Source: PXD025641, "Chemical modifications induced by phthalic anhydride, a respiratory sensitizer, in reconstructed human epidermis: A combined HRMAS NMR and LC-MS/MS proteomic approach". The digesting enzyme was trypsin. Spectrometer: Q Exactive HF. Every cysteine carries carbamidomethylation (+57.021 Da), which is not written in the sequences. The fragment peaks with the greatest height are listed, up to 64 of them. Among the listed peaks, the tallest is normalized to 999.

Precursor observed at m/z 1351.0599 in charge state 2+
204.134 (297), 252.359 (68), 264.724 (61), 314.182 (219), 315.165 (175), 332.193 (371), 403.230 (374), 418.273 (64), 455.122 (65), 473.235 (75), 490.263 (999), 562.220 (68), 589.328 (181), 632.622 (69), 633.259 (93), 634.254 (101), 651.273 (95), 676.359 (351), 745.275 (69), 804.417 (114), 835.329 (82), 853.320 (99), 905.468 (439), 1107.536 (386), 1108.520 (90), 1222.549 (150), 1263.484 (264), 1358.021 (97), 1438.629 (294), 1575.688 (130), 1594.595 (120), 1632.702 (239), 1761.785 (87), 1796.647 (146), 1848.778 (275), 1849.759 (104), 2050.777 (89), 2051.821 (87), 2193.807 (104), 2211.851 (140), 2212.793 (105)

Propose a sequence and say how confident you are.
#1 GYSGSQASDSEGHSEDSDTQSVSAQGK (99%)

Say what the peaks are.
* 204.134 = y2
* 314.182 = y3-18
* 315.165 = y3-17
* 332.193 = y3
* 403.230 = y4
* 473.235 = y5-17
* 490.263 = y5
* 562.220 = b6-18
* 589.328 = y6
* 633.259 = b7-18
* 634.254 = b7-17
* 651.273 = b7
* 676.359 = y7
* 804.417 = y8
* 835.329 = b9-18
* 853.320 = b9
* 905.468 = y9
* 1107.536 = y11
* 1222.549 = y12
* 1263.484 = b13
* 1438.629 = y14
* 1575.688 = y15
* 1594.595 = b16
* 1632.702 = y16
* 1796.647 = b18
* 1848.778 = y18
* 2211.851 = b22

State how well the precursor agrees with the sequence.
The expected m/z is 1351.0582, making the error +1.2 ppm.

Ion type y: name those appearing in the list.
y2, y3, y4, y5, y6, y7, y8, y9, y11, y12, y14, y15, y16 and y18.